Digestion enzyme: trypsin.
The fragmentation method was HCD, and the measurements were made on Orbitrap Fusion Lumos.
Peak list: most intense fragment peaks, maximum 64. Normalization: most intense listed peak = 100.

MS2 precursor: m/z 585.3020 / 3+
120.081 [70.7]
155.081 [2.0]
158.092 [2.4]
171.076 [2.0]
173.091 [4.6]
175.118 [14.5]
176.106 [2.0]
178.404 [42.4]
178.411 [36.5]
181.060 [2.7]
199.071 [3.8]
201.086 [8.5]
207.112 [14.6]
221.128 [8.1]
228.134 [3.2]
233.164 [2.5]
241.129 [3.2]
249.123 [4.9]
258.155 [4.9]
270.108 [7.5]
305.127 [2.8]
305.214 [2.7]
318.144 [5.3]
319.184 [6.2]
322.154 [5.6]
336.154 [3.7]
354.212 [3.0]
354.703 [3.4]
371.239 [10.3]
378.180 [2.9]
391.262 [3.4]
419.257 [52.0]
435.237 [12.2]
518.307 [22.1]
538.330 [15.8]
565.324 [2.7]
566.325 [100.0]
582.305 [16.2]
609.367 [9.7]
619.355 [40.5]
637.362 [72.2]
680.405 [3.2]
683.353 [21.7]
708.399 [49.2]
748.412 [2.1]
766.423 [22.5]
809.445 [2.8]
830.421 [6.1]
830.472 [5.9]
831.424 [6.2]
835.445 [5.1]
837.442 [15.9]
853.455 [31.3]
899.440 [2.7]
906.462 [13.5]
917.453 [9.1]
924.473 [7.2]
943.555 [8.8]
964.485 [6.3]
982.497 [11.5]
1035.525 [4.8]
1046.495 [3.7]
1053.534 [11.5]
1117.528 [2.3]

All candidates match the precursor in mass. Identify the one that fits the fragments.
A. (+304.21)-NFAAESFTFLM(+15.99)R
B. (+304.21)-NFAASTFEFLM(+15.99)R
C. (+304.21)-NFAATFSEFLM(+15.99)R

(A)

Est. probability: 99%
Ion assignments: {"120.081": "imm. F", "158.092": "y1-NH3", "173.091": "int(AE-CO)", "175.118": "y1", "201.086": "int(AE)", "221.128": "int(FT-CO)", "249.123": "int(FT)", "258.155": "y2-CH4SO", "305.127": "y2-NH3", "305.214": "whole tag", "318.144": "int(SFT-H2O)", "322.154": "y2", "336.154": "int(SFT)", "371.239": "y3-CH4SO", "391.262": "a1", "419.257": "b1", "435.237": "y3", "518.307": "y4-CH4SO", "538.330": "a2", "566.325": "b2", "582.305": "y4", "609.367": "a3", "619.355": "b3-H2O", "637.362": "b3", "680.405": "a4", "683.353": "y5", "708.399": "b4", "766.423": "y6-CH4SO", "809.445": "a5", "830.421": "y6", "831.424": "y6+i", "837.442": "b5", "853.455": "y7-CH4SO", "899.440": "y7-H2O", "906.462": "b6-H2O", "917.453": "y7", "924.473": "b6", "982.497": "y8-CH4SO", "1046.495": "y8", "1053.534": "b7-H2O", "1117.528": "y9"}